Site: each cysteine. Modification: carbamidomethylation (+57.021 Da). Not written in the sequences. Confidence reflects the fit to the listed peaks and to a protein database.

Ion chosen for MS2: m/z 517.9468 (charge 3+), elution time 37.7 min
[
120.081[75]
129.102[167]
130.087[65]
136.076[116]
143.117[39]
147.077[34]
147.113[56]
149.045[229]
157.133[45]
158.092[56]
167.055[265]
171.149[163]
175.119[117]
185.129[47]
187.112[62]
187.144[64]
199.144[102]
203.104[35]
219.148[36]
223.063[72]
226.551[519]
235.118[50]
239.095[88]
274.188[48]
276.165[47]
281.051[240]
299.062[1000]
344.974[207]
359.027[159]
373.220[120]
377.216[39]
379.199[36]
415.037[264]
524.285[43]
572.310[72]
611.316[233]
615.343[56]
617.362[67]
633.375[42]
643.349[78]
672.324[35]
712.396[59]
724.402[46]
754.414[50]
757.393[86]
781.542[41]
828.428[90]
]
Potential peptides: {"RLSSAGANALSFTTR": "confident"}
Chemical formula: C65H110N22O22 | Calculated monoisotopic mass: 1550.8165 Da | Mass error: +1.3 ppm | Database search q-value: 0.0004 | Order taken from the database: R1-G6
Ion assignments: 175.119 y1, 276.165 y2, 377.216 y3, 524.285 y4, 611.316 y5, 724.402 y6, 572.310 b6, 643.349 b7, 757.393 b8, 379.199 b8^2+, 828.428 b9, 158.092 y1-NH3, 120.081 immonium F

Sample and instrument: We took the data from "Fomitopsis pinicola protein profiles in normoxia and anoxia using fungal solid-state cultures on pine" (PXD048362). Organism(s): Fomitopsis pinicola. Proteins were subjected to digestion with trypsin. Instrument for these spectra: Orbitrap Exploris 480.